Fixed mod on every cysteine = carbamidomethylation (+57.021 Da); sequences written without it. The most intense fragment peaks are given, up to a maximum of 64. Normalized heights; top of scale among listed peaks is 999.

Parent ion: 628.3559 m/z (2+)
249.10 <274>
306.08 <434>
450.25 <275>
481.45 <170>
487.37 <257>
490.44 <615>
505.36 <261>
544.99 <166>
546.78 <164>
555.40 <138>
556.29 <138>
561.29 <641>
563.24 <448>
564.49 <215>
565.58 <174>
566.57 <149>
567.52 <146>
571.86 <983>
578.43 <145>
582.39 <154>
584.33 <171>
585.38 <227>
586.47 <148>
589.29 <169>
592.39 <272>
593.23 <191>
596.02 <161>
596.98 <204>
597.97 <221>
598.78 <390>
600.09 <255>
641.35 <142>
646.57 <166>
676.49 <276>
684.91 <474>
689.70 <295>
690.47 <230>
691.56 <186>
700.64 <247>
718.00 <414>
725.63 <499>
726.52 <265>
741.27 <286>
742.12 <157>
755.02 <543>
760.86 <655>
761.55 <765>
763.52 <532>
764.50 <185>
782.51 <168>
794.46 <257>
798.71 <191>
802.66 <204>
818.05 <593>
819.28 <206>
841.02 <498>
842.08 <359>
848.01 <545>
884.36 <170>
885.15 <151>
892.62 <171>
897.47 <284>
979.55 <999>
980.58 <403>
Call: IYSESLLFKR
Estimated probability: 0.99
Mods: none | Molecular formula: C59H94N14O16 | Monoisotopic mass: 1254.6972 Da | Matched intensity: 26% | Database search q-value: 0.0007 | Protein: Trafficking protein particle complex subunit 31 (TRS31, Q03337) | Position in protein: 45-54 | Organism: Saccharomyces cerevisiae | Order not fixed by the main ion series: F8-R10
Annotation:
  450.25 y3
  563.24 y4
  676.49 y5
  763.52 y6
  892.62 y7
  979.55 y8
  490.44 y8(2+)
  571.86 y9(2+)
  249.10 a2
  764.50 y6 isotope
  980.58 y8 isotope

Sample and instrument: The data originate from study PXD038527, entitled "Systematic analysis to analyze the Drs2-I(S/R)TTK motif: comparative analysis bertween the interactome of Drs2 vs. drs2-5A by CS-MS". Source organism: Saccharomyces cerevisiae. Cryogenic lysis, DSSO crosslinking, GFP-Trap pull-down with stringent urea washes, on-bead reduction, alkylation and trypsin digestion, desalting; nanoLC C18 reversed-phase on LTQ-Orbitrap Velos Pro, positive mode, DDA top-20 CID. Sample details: material: cells; treatment: DSSO crosslinking 2.5 mM; extract: GFP-Trap pull-down. The peptides come from proteins digested with trypsin. Fragment spectra were generated by CID and measured on LTQ Orbitrap Velos. Fragment m/z values are accurate only to about 0.5.